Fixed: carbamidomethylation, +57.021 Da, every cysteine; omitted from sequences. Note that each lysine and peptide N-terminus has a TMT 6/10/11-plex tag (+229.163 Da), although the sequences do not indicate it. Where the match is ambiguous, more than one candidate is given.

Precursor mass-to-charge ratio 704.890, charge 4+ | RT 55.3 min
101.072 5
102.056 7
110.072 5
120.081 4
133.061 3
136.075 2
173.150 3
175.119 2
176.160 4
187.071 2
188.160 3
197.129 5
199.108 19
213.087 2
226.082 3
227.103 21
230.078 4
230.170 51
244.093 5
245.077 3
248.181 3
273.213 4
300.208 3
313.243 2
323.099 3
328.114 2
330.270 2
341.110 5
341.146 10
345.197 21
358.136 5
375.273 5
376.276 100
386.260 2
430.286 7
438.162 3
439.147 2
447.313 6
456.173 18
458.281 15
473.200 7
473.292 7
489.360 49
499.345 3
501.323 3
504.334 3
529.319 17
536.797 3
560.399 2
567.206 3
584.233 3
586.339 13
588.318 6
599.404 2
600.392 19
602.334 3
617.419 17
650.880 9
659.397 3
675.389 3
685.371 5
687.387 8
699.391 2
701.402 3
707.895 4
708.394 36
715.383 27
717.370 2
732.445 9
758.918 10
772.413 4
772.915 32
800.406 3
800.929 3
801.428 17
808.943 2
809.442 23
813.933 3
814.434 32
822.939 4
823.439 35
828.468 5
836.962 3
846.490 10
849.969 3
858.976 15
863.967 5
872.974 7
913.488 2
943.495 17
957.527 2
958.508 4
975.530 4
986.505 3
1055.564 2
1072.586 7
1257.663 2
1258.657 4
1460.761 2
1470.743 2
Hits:
1) DLAGELDKDETVPENDQIK | secure
Modifications: only the fixed ones | Elemental formula: C113[13C]12H205N26[15N]3O43 | Explained intensity: 76% | Bond coverage: 18 of 18 | Organism: Mus musculus | Order taken from the database: none
Fragment assignments: y1 376.276, y2 489.360, y3 617.419, y4 732.445, y5 846.490, y6 975.530, y7 1072.586, y7^2 536.797, b1 345.197, b2 458.281, b3 529.319, b4 586.339, b5 715.383, b6 828.468, b7 943.495, b8^2 650.880, b9^2 708.394, b10^2 772.915, b11^2 823.439, b12^2 872.974, y3-17 600.392, y6-18 957.527, y6-17 958.508, y7-17 1055.564, b9-18^2 699.391, b11-18^2 814.434, b12-18^2 863.967, a2 430.286, a3 501.323, a5 687.387, int(GE) 187.071, int(VP) 197.129, int(PE-28) 199.108, int(EN-18) 226.082, int(PE) 227.103, int(ND) 230.078, int(EN) 244.093, int(DE) 245.077, int(PEN) 341.146, int(NDQ) 358.136, int(PEND) 456.173, int(DK) 473.292, int(PENDQ) 584.233, int(DKD) 588.318, int(KDE) 602.334, int(LDKD) 701.402, imm(Q) 101.072, imm(E) 102.056, cleaved tag 230.170

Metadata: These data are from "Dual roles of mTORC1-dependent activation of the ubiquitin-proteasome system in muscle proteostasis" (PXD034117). The material is from Mus musculus. Proteins were subjected to digestion with trypsin. Note that the instrument was Q Exactive HF.